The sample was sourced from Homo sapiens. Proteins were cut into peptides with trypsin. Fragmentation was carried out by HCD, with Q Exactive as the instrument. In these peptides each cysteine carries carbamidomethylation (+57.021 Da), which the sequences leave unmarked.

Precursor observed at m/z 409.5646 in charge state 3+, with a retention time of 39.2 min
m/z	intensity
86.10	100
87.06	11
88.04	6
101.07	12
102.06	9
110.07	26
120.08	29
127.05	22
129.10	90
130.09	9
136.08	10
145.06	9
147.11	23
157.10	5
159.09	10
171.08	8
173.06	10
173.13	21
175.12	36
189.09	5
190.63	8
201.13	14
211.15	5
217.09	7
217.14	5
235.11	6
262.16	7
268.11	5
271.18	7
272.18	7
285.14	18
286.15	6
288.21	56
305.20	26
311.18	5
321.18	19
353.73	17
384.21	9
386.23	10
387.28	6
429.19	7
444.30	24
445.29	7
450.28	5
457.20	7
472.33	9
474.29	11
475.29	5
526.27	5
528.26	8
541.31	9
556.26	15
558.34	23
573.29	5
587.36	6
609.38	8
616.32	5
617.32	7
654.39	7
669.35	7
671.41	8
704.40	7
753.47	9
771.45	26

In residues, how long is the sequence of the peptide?
Peptide length = 11 residues.

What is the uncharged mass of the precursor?
Using (m/z − 1.00728) × 3, the mass is 1225.672 Da.

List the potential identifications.
1) GDFHVINGVLR (prob. 99%)

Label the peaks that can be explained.
86.10 immonium L/I
87.06 immonium N
88.04 immonium D
110.07 immonium H
120.08 immonium F
145.06 a2
173.06 b2
175.12 y1
271.18 y2-NH3
288.21 y2
444.30 y4
528.26 a5
541.31 y5-NH3
556.26 b5
558.34 y5
654.39 y6-NH3
753.47 y7-NH3